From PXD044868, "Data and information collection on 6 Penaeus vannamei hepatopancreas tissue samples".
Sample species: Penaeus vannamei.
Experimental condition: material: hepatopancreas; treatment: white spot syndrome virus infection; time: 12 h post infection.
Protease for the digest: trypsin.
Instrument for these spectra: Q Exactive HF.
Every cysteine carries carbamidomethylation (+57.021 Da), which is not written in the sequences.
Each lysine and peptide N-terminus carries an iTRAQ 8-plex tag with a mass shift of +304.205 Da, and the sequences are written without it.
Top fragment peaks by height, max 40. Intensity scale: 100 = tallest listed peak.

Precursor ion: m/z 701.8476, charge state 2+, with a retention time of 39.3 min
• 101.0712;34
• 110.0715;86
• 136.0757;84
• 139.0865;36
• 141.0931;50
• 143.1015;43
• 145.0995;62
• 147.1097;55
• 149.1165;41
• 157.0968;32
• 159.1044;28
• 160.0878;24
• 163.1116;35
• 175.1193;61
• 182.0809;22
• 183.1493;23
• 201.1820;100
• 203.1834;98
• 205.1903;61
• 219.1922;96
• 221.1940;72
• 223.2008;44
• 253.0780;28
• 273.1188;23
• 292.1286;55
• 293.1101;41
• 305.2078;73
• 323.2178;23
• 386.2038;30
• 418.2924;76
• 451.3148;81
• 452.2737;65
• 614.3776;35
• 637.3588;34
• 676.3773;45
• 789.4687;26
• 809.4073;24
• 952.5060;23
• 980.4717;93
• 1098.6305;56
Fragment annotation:
| m/z | ion |
|---|---|
| 980.4717 | b7 |
| 136.0757 | imm(Y) |
| 292.1286 | y2-H2O |
| 293.1101 | y2-NH3 |
| 101.0712 | imm(Q) |
| 637.3588 | b3 |
| 809.4073 | b5 |
| 182.0809 | y1 |
Likeliest peptide: FGQGDGNLQY
Est. probability: 0.90
Next best: none
PTMs: only the fixed ones; Calculated mass: 1401.6831 Da; Share of listed intensity explained: 19%; Bonds covered: 4 of 9; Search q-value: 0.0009; Cleavage: one end was not made by the enzyme; Residues whose order the peaks leave open: F1-Q3, G4-D5, G6-N7, L8-Q9